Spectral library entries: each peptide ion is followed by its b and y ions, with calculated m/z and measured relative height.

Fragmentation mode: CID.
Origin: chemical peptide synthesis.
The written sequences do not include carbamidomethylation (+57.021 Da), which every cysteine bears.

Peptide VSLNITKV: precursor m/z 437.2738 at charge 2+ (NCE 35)
187.108	35	b2
246.181	32	y2
300.192	2	b3
344.224	24	y6++
347.229	43	y3
378.734	63	b7++
387.740	15	y7++
414.235	33	b4
460.313	22	y4
527.319	34	b5
574.356	59	y5
628.366	34	b6
687.440	100	y6
756.461	74	b7
774.472	43	y7

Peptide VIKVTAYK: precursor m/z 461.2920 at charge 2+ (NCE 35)
147.113	3	y1
213.160	12	b2
310.176	3	y2
341.255	2	b3
355.216	33	y6++
381.213	3	y3
411.758	20	y7++
440.323	7	b4
482.261	14	y4
541.371	1	b5
581.329	39	y5
612.408	3	b6
709.424	100	y6
775.471	9	b7
822.508	5	y7

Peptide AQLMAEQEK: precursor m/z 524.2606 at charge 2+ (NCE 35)
200.103	39	b2
276.155	2	y2
313.187	28	b3
368.171	3	y6++
404.214	5	y3
424.713	3	y7++
444.228	10	b4
488.742	5	y8++
515.265	33	b5
533.257	7	y4
604.294	29	y5
644.307	4	b6
735.334	55	y6
772.366	2	b7
848.418	100	y7
901.408	4	b8

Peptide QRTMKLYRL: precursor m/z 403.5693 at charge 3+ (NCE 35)
132.102	5	y1
226.137	2	y3++
259.131	1	b4++
282.679	34	y4++
285.167	2	b2
288.203	7	y2
323.179	5	b5++
346.726	13	y5++
379.721	23	b6++
386.215	23	b3
412.247	2	y6++
451.266	100	y3
461.252	2	b7++
462.770	3	y7++
517.255	29	b4
539.303	3	b8++
540.821	6	y8++
564.350	87	y4
645.350	22	b5
692.445	8	y5

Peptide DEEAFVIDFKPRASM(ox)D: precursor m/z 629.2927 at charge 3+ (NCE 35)
245.077	9	b2
374.119	5	b3
445.157	6	b4
484.237	4	y8++
541.750	5	y9++
592.225	5	b5
595.250	3	y5
598.292	10	y10++
647.827	10	y11++
691.293	3	b6
692.303	8	y6
721.361	46	y12++
724.364	3	b12++
756.879	28	y13++
803.399	1	b14++
804.377	2	b7
820.398	8	y7
821.401	100	y14++
876.917	6	b15++

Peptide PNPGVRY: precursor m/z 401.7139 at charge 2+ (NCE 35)
182.081	3	y1
212.103	49	b2
296.166	5	y5++
311.177	2	b6++
338.182	3	y2
353.188	3	y6++
494.272	3	y4
591.325	100	y5
705.368	3	y6

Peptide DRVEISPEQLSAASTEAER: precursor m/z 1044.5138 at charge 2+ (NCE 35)
375.199	4	y3
500.246	5	b4
605.289	1	y5
613.330	3	b5
692.321	2	y6
700.362	3	b6
738.352	2	y14++
763.358	2	y7
834.395	3	y8
908.950	1	y17++
921.427	5	y9
926.458	9	b8
987.000	100	y18++
1034.511	3	y10
1054.516	1	b9
1162.570	9	y11
1167.600	3	b10
1254.632	2	b11
1325.670	2	b12
1388.665	11	y13
1396.707	3	b13
1475.697	7	y14
1588.781	6	y15
1713.829	4	b16
1816.892	2	y17
1913.909	5	b18

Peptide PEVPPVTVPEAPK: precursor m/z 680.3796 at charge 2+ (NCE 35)
227.103	14	b2
244.166	1	y2
315.203	2	y3
326.171	22	b3
423.224	2	b4
469.271	1	y9++
517.798	100	y10++
541.298	13	y5
567.332	14	y11++
619.345	3	b6
640.366	3	y6
720.393	3	b7
741.414	5	y7
819.461	9	b8
937.535	10	y9
1034.588	82	y10
1045.556	2	b10
1116.594	2	b11
1133.656	7	y11

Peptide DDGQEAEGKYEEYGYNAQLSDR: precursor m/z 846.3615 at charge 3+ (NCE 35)
288.083	1	b3
290.146	9	y2
309.664	2	y5++
345.182	6	y6++
377.178	33	y3
402.204	2	y7++
416.141	6	b4
465.694	3	b9++
483.736	18	y8++
490.262	49	y4
512.246	7	y9++
545.184	12	b5
547.225	4	b10++
593.778	18	y10++
611.747	7	b11++
616.221	13	b6
618.321	54	y5
658.299	10	y11++
676.268	28	b12++
689.358	57	y6
722.821	43	y12++
745.263	27	b7
757.799	33	b13++
786.310	69	b14++
802.285	68	b8
803.401	100	y7
804.352	56	y13++
867.842	51	b15++
896.910	36	y15++
924.863	49	b16++
930.380	8	b9
960.382	86	b17++
961.432	64	y16++
966.464	41	y8
996.950	36	y17++
1023.485	68	y9
1024.411	97	b18++
1061.472	28	y18++
1080.953	87	b19++
1093.443	13	b10
1124.469	33	b20++
1125.501	27	y19++
1154.012	7	y20++
1181.983	8	b21++
1186.549	11	y10
1222.486	11	b11
1315.591	6	y11
1351.528	21	b12
1444.634	4	y12
1514.592	7	b13
1571.613	3	b14
1734.677	2	b15
1735.792	1	y14

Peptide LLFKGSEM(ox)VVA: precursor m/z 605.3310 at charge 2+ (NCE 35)
189.123	1	y2
374.244	2	b3
461.739	3	b8++
492.247	1	y9++
502.339	5	b4
511.273	44	b9++
548.789	2	y10++
560.807	100	b10++
564.270	1	y5
775.435	1	b7
922.470	5	b8
983.487	2	y9
1021.539	22	b9

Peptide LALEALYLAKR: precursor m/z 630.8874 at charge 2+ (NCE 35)
185.128	6	b2
298.213	16	b3
303.214	14	y2
325.703	2	y5++
374.251	26	y3
382.245	5	y6++
417.763	11	y7++
427.255	12	b4
482.285	32	y8++
487.335	52	y4
498.292	26	b5
538.827	100	y9++
543.832	4	b10++
574.345	71	y10++
611.376	24	b6
650.398	94	y5
763.482	75	y6
774.440	21	b7
834.520	89	y7
887.524	9	b8
958.561	11	b9
963.562	52	y8
1076.646	20	y9
1086.656	4	b10
1147.683	2	y10

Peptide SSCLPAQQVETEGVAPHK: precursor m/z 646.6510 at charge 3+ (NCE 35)
335.102	5	b3
381.224	2	y3
448.186	7	b4
452.262	2	y4
608.352	2	y6
697.357	2	y13++
737.394	2	y7
745.884	100	y14++
802.426	9	y15++
882.441	14	y16++

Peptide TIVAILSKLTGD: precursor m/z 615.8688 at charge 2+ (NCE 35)
191.066	16	y2
215.139	11	b2
292.114	40	y3
314.207	7	b3
367.208	7	y7++
385.245	19	b4
405.198	18	y4
413.773	2	b8++
459.269	2	y9++
470.315	23	b9++
498.329	47	b5
508.803	18	y10++
520.839	81	b10++
533.293	70	y5
549.350	79	b11++
565.345	14	y11++
698.445	40	b7
733.409	79	y7
826.540	33	b8
846.493	26	y8
917.530	21	y9
939.624	100	b9
1016.599	28	y10
1040.671	88	b10
1097.693	5	b11

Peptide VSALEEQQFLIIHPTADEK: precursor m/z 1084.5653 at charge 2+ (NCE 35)
391.182	5	y3
462.219	5	y4
500.271	6	b5
512.277	5	y9++
563.267	14	y5
568.819	3	y10++
629.314	5	b6
642.353	9	y11++
660.320	100	y6
754.909	4	b13++
757.373	9	b7
770.412	6	y13++
797.379	83	y7
834.933	4	y14++
853.959	6	b15++
885.431	12	b8
889.478	3	b16++
899.455	9	y15++
910.463	70	y8
946.991	4	b17++
955.997	8	y16++
991.515	17	y17++
1011.513	5	b18++
1023.547	76	y9
1032.500	21	b9
1035.031	7	y18++
1136.631	40	y10
1145.584	23	b10
1258.668	27	b11
1283.699	37	y11
1371.752	22	b12
1411.758	14	y12
1508.811	56	b13
1539.817	10	y13
1668.859	6	y14
1706.911	4	b15
1777.948	4	b16
1797.902	5	y15
1892.975	27	b17